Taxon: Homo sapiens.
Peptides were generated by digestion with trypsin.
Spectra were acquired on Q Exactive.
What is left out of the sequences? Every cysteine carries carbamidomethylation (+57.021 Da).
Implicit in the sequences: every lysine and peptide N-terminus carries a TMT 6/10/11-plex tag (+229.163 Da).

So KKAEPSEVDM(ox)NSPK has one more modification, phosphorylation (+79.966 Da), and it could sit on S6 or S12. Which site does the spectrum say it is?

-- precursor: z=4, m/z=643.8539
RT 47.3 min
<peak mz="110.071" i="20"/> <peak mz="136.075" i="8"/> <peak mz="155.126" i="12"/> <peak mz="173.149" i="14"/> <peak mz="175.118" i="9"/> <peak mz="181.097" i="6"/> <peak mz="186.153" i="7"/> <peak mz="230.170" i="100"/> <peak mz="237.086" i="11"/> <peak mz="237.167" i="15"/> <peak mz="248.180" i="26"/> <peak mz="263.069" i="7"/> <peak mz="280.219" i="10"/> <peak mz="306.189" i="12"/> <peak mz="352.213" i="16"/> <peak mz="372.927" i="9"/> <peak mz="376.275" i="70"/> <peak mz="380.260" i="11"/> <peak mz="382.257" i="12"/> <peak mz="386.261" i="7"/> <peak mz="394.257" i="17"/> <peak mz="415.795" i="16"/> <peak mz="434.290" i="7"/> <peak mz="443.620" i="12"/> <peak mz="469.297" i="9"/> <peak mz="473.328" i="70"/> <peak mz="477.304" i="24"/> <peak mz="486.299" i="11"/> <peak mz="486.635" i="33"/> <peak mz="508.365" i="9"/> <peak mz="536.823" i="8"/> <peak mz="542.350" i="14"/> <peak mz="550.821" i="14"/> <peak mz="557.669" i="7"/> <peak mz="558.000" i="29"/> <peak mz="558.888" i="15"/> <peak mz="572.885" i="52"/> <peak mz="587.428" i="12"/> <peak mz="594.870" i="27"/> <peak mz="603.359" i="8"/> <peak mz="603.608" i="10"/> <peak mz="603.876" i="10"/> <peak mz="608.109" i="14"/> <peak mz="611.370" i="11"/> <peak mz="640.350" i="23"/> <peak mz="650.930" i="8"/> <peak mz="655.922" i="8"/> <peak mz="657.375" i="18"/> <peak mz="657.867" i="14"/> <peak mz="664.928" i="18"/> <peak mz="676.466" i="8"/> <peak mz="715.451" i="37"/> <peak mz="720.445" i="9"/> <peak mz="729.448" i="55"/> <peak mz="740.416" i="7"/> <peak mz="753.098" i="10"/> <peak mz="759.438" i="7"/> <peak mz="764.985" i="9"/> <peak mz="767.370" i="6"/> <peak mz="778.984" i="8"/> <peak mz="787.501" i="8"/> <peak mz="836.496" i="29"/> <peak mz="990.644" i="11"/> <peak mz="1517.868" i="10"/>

S12 is the modified position, so the peptide reads KKAEPSEVDM(ox)NS(ph)PK. Fits S12, not S6: b7^3+ at 486.635, b7^2+ at 729.448 and b9^2+ at 836.496.

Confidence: 0.99
Annotation:
y1 376.275
y2 473.328
y2^2+ 237.167
b1 587.428
b3^2+ 508.365
b4^2+ 572.885
b4^3+ 382.257
b6^2+ 664.928
b6^3+ 443.620
b7^2+ 729.448
b7^3+ 486.635
b8^2+ 778.984
b9^2+ 836.496
b9^3+ 558.000
y3-98 542.350
b6-18^2+ 655.922
b7-18^2+ 720.445
int. DM(ox) 263.069
tag ion 230.170